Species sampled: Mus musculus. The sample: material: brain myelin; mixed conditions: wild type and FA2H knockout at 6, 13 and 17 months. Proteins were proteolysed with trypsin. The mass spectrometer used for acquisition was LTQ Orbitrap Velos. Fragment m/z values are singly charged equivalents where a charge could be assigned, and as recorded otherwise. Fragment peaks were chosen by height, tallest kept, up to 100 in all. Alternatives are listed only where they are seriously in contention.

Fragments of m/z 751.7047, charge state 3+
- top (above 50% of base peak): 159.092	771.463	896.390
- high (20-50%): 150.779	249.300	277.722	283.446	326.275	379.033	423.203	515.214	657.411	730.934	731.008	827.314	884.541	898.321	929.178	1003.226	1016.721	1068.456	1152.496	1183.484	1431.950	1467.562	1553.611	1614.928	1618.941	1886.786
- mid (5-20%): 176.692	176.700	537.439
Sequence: [+229.1629]-TVNLNLWDTAGQEEYDR (highly likely, 90%)
PTMs: a TMT 6/10/11-plex tag on the N-terminus
Error: +0.5 ppm
Bonds covered: 6 of 16
Protein's organism: Mus musculus
Measured neutral mass: 2252.092 Da
Matched peaks: 159.092 immonium W; 657.411 b4+; 771.463 b5+; 884.541 b6+; 896.390 y7+; 1068.456 y9+; 1183.484 y10+